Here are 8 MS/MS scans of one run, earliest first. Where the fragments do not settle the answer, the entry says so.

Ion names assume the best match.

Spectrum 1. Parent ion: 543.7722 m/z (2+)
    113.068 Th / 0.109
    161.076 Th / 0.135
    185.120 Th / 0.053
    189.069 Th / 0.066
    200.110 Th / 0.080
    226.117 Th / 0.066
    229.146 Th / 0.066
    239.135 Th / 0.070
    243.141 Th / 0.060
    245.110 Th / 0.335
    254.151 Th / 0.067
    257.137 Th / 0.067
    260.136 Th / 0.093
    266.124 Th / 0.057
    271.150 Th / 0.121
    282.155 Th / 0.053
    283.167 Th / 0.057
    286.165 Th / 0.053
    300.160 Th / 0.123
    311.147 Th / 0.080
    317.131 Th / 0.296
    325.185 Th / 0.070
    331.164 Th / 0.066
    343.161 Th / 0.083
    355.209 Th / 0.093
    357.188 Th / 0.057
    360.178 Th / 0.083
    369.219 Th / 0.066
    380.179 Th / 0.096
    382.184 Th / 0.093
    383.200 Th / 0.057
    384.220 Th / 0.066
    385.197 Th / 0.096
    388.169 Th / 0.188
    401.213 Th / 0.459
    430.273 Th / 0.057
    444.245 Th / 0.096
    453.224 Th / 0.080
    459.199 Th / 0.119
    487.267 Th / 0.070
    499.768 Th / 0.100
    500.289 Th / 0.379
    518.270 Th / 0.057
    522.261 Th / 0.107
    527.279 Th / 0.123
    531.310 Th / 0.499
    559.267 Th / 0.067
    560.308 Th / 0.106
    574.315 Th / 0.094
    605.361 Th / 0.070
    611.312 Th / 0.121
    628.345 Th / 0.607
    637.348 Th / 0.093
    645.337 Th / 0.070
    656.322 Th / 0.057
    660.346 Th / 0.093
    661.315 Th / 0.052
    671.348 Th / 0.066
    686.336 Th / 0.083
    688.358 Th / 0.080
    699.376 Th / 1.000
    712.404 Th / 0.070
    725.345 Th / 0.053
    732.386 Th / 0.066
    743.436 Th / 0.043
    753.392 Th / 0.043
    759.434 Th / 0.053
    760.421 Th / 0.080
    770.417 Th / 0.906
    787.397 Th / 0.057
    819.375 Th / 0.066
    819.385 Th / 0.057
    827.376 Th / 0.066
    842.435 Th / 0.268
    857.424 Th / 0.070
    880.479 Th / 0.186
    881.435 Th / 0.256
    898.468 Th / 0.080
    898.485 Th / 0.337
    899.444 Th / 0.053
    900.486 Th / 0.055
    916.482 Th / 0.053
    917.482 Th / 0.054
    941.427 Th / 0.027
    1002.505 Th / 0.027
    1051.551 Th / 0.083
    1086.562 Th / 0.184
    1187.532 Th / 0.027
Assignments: 161.076 a(2), 189.069 b(2), 245.110 y(2), 317.131 b(3), 383.200 y(3)-H2O, 388.169 b(4), 401.213 y(3), 459.199 b(5), 500.289 y(4), 611.312 y(5)-NH3, 628.345 y(5), 686.336 b(7), 699.376 y(6), 753.392 y(7)-NH3, 770.417 y(7), 842.435 b(8), 880.479 y(8)-H2O, 881.435 y(8)-NH3, 898.468 y(8)
Suggested sequence: GMQAAQVRPE
Assignment confidence: 0.99
Other candidates: n/a
Chemical formula: C44H75N15O15S | Theoretical neutral mass: 1085.5288 Da | Error: +1.0 ppm | Backbone bonds with an ion: 7 of 9 | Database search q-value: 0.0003 | Neutral mass: 1085.530 Da

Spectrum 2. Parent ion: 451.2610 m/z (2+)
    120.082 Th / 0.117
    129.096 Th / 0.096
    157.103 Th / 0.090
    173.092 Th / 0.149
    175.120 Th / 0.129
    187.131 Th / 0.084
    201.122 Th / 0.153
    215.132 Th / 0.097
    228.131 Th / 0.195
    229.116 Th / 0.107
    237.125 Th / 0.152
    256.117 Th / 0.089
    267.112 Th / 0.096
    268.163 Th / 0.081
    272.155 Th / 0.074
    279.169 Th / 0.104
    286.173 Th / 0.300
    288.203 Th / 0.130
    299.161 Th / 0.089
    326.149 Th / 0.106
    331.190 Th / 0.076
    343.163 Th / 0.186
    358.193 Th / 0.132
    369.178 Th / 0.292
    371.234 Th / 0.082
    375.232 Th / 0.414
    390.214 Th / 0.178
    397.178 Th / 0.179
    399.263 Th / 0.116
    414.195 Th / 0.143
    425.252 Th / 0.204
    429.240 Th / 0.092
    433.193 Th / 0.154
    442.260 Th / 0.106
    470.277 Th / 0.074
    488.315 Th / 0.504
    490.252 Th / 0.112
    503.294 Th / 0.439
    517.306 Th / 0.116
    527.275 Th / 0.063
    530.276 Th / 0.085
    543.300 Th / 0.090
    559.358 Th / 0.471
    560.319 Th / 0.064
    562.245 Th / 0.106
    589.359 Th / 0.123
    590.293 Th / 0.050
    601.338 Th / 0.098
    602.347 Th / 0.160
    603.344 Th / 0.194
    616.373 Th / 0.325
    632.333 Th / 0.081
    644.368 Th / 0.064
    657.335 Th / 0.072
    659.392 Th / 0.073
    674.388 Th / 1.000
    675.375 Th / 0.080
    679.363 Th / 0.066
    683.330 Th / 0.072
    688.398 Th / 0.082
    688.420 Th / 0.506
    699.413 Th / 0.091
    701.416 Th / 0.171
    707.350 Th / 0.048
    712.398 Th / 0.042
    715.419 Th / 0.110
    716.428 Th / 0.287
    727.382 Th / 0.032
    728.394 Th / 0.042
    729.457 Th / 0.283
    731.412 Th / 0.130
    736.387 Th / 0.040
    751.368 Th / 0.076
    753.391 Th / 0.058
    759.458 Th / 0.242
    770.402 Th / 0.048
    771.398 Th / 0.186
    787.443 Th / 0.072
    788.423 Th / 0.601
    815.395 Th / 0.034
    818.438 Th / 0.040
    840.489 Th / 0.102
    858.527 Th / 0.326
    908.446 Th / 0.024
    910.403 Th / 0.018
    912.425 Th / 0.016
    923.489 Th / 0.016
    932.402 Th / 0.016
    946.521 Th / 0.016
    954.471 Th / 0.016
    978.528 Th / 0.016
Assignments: 175.120 y(1), 228.131 b(2), 288.203 y(2), 343.163 b(3), 375.232 y(3), 397.178 b(4)-NH3, 414.195 b(4), 442.260 precursor-H2O++, 488.315 y(4), 527.275 b(5), 559.358 y(5), 674.388 y(6), 770.402 y(7)-H2O, 771.398 y(7)-NH3, 788.423 y(7)
Suggested sequence: INDALSLR
Assignment confidence: 0.99
Other candidates: n/a
Chemical formula: C38H68N12O13 | Theoretical neutral mass: 900.5029 Da | Error: +5.1 ppm | Backbone bonds with an ion: 7 of 7 | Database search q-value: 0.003 | Neutral mass: 900.507 Da

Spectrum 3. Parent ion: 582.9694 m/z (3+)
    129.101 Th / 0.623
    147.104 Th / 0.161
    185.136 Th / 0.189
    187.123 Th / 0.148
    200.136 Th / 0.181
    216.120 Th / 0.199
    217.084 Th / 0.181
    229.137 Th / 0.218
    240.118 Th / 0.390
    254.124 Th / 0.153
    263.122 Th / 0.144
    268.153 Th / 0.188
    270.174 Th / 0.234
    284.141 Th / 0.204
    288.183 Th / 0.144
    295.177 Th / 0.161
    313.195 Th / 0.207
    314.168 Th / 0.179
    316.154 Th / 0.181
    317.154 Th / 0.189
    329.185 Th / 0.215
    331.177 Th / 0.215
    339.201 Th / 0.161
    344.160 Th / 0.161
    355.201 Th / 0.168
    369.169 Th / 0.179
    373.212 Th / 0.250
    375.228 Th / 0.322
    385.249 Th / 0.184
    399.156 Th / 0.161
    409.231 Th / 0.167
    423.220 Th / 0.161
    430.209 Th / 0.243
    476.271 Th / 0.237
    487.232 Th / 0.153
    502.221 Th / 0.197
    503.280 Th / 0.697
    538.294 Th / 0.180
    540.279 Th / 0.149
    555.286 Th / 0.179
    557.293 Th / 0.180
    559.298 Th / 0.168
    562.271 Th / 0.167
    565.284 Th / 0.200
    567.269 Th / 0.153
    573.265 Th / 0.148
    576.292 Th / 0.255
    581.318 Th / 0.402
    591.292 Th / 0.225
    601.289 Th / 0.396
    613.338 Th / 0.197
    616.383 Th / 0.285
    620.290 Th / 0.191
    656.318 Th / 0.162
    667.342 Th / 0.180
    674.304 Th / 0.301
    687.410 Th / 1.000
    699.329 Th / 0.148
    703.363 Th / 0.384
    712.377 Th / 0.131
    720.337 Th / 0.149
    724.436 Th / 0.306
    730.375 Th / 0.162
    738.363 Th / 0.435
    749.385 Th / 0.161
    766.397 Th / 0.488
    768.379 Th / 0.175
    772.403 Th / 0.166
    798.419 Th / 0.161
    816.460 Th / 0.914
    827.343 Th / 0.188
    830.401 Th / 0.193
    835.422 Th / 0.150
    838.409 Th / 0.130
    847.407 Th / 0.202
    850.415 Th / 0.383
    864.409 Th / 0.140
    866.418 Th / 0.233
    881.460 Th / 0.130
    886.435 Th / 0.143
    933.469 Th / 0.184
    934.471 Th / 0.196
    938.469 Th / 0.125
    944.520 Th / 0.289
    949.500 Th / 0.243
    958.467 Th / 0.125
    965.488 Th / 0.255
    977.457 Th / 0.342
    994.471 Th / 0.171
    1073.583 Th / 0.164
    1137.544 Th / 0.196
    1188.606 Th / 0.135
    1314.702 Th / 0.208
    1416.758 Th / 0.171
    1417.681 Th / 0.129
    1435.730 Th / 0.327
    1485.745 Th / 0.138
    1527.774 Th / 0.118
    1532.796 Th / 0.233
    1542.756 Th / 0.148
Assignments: 616.383 y(5), 674.304 b(6), 687.410 y(6), 766.397 y(13)++, 816.460 y(7), 1073.583 y(9), 1188.606 y(10), 1416.758 y(12)
Suggested sequence: SKDVEDEKEAIQSLR
Assignment confidence: 0.98
Other candidates: n/a
Chemical formula: C72H123N21O29 | Theoretical neutral mass: 1745.8796 Da | Error: +3.9 ppm | Backbone bonds with an ion: 7 of 14 | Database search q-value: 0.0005 | Neutral mass: 1745.886 Da

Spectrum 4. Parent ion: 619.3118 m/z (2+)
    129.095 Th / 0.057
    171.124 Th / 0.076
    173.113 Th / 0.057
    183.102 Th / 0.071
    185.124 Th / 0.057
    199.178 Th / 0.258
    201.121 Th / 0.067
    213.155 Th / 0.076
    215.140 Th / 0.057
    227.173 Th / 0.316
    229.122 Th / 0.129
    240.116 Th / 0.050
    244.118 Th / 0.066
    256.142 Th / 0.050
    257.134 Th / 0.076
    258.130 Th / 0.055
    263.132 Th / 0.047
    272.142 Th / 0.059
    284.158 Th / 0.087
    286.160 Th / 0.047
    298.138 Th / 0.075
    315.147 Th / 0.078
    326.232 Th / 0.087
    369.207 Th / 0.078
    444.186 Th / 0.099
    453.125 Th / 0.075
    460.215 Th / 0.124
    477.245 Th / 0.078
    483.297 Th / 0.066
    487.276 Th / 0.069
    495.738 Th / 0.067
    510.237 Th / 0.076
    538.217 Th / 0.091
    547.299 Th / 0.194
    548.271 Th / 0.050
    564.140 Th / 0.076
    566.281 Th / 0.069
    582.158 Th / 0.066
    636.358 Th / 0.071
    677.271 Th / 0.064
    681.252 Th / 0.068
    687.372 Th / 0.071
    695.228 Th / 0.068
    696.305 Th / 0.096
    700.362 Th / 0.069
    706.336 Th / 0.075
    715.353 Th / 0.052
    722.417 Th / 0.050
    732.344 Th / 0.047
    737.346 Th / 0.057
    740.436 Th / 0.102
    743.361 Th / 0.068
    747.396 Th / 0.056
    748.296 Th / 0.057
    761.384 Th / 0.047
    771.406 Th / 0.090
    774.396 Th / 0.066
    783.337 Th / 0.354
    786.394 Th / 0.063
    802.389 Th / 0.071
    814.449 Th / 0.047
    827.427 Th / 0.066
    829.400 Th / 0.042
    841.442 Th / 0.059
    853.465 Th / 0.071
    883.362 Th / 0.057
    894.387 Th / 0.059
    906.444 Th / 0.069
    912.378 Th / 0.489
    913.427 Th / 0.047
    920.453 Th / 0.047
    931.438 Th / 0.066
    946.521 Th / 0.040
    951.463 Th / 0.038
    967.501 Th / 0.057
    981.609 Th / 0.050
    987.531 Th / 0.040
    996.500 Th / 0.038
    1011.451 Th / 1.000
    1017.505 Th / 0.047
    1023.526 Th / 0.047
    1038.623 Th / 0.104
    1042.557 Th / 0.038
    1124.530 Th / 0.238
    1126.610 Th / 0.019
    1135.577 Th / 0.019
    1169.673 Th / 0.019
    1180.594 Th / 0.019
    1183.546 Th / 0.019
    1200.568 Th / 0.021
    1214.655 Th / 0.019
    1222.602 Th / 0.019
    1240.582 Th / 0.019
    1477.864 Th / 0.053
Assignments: 199.178 a(2), 201.121 y(2)-NH3, 227.173 b(2), 696.305 y(6), 783.337 y(7), 912.378 y(8), 1011.451 y(9), 1124.530 y(10)
Suggested sequence: ILVESC[+45.9877]TDIAK
Assignment confidence: 0.90
Other candidates: n/a
Neutral mass: 1236.609 Da

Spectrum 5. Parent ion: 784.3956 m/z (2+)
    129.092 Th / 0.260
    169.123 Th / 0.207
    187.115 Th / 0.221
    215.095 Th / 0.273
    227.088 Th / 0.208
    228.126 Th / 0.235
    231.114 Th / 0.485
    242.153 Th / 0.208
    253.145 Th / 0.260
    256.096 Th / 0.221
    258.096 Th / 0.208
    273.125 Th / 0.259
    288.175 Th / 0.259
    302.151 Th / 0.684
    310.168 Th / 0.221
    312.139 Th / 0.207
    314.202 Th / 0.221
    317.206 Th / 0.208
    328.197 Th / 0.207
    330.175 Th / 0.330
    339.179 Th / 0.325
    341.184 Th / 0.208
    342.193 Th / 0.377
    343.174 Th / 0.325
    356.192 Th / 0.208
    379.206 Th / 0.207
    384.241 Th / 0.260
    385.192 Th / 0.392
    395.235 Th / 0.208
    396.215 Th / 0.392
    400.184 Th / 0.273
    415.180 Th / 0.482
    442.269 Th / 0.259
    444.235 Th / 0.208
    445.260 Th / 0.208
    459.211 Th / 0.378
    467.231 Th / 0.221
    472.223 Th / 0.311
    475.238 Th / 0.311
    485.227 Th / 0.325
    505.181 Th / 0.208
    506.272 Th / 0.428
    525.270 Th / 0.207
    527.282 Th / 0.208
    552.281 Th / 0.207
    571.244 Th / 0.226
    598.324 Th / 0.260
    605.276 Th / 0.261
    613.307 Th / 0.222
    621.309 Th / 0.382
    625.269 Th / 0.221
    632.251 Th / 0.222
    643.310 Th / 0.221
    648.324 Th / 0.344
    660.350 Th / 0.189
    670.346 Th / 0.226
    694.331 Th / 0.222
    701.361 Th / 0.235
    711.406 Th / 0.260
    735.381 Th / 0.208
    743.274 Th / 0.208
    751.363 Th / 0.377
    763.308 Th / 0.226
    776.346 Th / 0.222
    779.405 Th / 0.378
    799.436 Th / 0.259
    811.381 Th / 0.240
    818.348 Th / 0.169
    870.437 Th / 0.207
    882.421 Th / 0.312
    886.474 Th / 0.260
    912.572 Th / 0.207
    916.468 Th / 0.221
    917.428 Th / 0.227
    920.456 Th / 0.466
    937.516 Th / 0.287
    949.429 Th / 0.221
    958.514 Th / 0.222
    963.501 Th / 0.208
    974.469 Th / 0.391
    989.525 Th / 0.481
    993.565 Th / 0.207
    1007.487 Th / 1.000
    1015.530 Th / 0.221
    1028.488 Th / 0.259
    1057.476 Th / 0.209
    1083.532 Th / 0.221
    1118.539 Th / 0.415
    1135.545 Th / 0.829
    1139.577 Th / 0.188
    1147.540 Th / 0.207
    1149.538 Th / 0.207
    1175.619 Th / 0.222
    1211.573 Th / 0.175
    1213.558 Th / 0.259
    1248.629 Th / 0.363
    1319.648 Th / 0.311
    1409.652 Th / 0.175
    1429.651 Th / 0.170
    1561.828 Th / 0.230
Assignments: 231.114 b(2)-H2O, 302.151 b(3)-H2O, 506.272 y(4), 621.309 y(5), 648.324 b(6), 920.456 y(8), 1007.487 y(9), 1135.545 y(10), 1248.629 y(11), 1319.648 y(12)
Suggested sequence: FTALQSGEIDMLSR
Assignment confidence: 0.70
Other candidates: FTALQSGEIDMISR (0.30)
Leucine and isoleucine cannot be told apart here.
Neutral mass: 1566.777 Da

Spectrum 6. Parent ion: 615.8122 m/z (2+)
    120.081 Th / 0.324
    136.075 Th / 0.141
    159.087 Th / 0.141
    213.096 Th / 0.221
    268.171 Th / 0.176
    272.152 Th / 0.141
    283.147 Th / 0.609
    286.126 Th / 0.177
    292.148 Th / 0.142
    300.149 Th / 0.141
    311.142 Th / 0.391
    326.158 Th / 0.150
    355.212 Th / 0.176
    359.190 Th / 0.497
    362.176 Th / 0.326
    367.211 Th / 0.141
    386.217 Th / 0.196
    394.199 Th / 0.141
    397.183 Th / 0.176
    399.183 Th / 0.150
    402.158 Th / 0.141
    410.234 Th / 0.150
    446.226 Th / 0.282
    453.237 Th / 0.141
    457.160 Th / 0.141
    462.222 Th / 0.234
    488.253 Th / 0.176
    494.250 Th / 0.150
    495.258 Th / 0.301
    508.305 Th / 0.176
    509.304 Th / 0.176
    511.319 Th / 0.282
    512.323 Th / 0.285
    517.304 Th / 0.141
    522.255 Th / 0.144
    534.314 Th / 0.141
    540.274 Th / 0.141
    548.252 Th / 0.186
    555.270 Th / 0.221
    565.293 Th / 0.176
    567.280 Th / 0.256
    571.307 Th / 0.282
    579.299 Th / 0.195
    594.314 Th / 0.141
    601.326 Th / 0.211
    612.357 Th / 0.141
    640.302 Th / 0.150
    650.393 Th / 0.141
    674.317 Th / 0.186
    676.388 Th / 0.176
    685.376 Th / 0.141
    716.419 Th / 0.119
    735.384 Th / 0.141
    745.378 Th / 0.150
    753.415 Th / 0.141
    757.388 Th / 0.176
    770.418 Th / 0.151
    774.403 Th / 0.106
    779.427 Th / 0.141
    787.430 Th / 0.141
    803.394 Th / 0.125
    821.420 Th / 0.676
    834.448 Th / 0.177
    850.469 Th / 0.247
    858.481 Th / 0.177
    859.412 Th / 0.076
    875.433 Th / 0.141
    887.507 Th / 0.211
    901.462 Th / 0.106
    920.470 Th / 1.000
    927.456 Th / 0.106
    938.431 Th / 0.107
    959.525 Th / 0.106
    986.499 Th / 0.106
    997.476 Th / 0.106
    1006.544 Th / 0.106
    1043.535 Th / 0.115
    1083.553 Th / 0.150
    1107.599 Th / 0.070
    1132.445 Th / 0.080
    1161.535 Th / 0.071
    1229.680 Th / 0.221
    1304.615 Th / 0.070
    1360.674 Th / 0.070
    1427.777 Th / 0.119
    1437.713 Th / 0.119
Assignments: 120.081 immonium F, 136.075 immonium Y, 283.147 a(2), 311.142 b(2), 359.190 y(3), 362.176 internal-VFD, 446.226 y(4), 803.394 y(7)-H2O, 821.420 y(7), 920.470 y(8), 1083.553 y(9)
Suggested sequence: FYVFDLSPDK
Assignment confidence: 0.90
Other candidates: n/a
Chemical formula: C60H83N11O17 | Theoretical neutral mass: 1229.5968 Da | Error: +10.6 ppm | Backbone bonds with an ion: 5 of 9 | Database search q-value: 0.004 | Neutral mass: 1229.610 Da

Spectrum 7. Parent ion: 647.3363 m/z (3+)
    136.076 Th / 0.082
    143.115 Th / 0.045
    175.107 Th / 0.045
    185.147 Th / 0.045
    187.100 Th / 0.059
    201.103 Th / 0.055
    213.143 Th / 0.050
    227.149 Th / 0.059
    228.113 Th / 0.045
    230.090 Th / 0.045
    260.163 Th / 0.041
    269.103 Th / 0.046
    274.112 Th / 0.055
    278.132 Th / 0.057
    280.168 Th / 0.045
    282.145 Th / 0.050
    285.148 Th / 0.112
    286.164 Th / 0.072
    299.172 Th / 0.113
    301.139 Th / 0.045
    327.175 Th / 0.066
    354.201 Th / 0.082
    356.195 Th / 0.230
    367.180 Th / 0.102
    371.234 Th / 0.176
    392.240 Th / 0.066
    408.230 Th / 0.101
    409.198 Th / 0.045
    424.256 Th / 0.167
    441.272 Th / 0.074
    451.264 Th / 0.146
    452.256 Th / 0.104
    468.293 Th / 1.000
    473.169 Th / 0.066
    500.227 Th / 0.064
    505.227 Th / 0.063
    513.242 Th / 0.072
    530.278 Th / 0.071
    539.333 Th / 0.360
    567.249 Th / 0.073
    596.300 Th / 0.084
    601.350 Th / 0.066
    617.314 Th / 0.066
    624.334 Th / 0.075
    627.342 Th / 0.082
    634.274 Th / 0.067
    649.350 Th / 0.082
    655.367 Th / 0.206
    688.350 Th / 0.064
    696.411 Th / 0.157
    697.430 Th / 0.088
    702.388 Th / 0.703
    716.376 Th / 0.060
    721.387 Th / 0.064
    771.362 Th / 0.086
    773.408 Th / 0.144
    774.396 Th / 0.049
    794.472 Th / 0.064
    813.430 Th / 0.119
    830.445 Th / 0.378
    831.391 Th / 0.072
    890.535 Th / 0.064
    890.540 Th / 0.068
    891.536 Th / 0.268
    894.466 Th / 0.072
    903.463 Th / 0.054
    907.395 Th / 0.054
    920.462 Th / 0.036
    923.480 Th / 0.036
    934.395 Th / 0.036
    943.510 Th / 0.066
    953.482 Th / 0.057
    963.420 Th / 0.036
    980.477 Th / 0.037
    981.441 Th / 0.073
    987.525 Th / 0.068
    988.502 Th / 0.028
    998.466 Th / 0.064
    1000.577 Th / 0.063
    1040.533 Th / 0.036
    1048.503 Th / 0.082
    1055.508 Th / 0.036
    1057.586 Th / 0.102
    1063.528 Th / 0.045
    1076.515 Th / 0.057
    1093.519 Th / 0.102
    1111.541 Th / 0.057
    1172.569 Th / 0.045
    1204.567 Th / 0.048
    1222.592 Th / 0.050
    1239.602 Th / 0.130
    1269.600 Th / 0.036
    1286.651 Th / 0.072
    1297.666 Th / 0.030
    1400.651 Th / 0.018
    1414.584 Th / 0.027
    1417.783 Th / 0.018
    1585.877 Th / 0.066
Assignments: 136.076 immonium Y, 299.172 internal-LNA, 356.195 b(4), 371.234 y(3), 451.264 b(5)-H2O, 452.256 b(5)-NH3, 468.293 y(4), 539.333 y(5), 655.367 b(6), 702.388 y(6), 813.430 y(7)-NH3, 830.445 y(7), 980.477 b(10)-NH3, 1000.577 y(9), 1040.533 y(10)-NH3, 1057.586 y(10)
Suggested sequence: GLNALWNNGGIQYAPPVR
Assignment confidence: 0.90
Other candidates: n/a
Chemical formula: C88H134N26O24 | Theoretical neutral mass: 1939.0064 Da | Error: -10.0 ppm | Backbone bonds with an ion: 9 of 17 | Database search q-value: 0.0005 | Neutral mass: 1938.987 Da

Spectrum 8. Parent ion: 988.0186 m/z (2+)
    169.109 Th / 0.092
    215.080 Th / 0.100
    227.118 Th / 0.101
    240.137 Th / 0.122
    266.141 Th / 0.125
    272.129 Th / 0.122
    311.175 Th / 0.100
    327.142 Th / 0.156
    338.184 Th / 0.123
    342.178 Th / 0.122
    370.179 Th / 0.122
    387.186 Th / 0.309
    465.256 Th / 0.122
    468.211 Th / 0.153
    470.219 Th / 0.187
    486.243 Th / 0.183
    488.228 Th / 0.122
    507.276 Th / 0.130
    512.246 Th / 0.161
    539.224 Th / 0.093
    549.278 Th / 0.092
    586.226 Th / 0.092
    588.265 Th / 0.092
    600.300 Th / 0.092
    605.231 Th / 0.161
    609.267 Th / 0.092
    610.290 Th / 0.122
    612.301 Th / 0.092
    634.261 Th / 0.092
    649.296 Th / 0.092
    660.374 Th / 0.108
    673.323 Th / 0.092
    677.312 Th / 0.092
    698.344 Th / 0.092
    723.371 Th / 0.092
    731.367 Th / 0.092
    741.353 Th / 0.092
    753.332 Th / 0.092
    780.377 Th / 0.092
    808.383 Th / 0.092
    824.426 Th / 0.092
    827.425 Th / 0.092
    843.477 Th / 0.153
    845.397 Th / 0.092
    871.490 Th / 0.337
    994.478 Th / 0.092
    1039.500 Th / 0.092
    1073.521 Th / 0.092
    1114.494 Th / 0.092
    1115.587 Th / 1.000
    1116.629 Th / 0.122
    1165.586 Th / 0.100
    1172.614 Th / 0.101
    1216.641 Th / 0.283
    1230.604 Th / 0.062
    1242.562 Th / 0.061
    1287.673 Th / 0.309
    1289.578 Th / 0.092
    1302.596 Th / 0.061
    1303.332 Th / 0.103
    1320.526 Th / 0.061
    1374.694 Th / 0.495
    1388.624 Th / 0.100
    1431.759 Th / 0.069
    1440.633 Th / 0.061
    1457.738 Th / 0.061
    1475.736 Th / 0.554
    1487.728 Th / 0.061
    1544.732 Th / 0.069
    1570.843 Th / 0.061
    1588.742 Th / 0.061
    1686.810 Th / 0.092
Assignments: 240.137 b(3)-H2O, 342.178 internal-PFP, 387.186 b(4), 600.300 y(11)-NH3++, 660.374 y(6), 871.490 y(8), 1115.587 y(10), 1216.641 y(11), 1287.673 y(12), 1374.694 y(13), 1457.738 y(14)-H2O, 1475.736 y(14), 1570.843 y(15)-H2O
Suggested sequence: LSGELTSATPFPNPALFGR
Assignment confidence: 0.90
Other candidates: n/a
Chemical formula: C90H139N23O27 | Theoretical neutral mass: 1974.0211 Da | Error: +0.8 ppm | Backbone bonds with an ion: 8 of 18 | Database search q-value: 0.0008 | Neutral mass: 1974.023 Da

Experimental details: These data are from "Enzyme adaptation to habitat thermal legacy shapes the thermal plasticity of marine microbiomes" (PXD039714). Peptides were produced with trypsin as the protease. Acquired on TripleTOF 5600.